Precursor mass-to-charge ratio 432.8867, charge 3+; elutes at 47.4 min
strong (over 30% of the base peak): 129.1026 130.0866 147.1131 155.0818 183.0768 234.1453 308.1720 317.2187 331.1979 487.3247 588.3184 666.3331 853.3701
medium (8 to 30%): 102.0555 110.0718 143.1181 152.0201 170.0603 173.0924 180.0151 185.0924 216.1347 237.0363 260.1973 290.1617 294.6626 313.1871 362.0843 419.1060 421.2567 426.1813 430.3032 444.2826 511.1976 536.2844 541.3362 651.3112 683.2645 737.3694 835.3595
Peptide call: GIHIDDSDIPSK (confidence 0.99)
Modified residues: none
Molecular formula: C55H89N15O21
Bond coverage: 8 of 11
Order not fixed by the main ion series: G1-H3, S7-D8
Peak assignments: 331.1979 y3+, 147.1131 y1+, 308.1720 b3+, 234.1453 y2+, 130.0866 y1-NH3+, 853.3701 b8+, 129.1026 y1-H2O+, 110.0718 imm. H, 444.2826 y4+, 290.1617 b3-H2O+, 143.1181 a2+, 421.2567 b4+, 651.3112 b6+, 216.1347 y2-H2O+, 536.2844 b5+, 835.3595 b8-H2O+, 313.1871 y3-H2O+

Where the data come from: This one is from Segatella baroniae B14. Sample details: strain: B14; material: cells; medium: M2-B. Digestion was done with trypsin. How were the spectra acquired? On Q Exactive HF, using HCD.